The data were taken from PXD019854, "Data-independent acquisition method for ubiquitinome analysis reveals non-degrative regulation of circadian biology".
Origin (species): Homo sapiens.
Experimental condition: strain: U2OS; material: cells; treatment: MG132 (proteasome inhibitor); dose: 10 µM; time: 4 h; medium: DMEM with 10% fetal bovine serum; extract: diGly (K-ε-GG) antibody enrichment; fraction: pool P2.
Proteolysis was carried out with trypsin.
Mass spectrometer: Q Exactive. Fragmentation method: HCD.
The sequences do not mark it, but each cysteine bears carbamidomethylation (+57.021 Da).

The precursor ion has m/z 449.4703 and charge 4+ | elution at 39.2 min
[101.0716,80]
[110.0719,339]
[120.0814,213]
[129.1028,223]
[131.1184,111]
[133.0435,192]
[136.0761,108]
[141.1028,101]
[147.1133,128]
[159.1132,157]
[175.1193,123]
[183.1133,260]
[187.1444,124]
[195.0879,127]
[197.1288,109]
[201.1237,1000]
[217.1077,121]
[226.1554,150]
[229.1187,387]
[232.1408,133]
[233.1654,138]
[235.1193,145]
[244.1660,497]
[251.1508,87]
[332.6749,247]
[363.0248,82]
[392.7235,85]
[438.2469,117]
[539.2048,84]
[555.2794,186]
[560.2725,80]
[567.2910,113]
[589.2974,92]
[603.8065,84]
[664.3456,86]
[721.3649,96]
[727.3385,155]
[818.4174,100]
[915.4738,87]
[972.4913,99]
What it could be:
  LDLCSPHGPPGPEGHPK: 0.99
Modifications: only the fixed ones; Elemental formula: C78H119N23O24S; Calculated monoisotopic mass: 1793.8519 Da; Cleavages seen: 13 of 16; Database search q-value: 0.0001; Source protein: Transcription factor Gibbin (AHDC1, Q5TGY3); Organism: Homo sapiens; Order not fixed by the main ion series: L1-D2, C4-S5, G14-H15
Assigned peaks: 201.1237 (a2); 244.1660 (y2); 229.1187 (b2); 110.0719 (imm(H)); 332.6749 (y6(2+)); 129.1028 (y1-H2O); 133.0435 (imm(C(cam))); 555.2794 (y11(2+)); 727.3385 (y14(2+)); 226.1554 (y2-H2O); 235.1193 (internal PH); 147.1133 (y1); 195.0879 (internal HG); 438.2469 (y4); 567.2910 (y5); 818.4174 (y8); 972.4913 (y10); 721.3649 (y7); 915.4738 (y9); 664.3456 (y6); 603.8065 (y12(2+))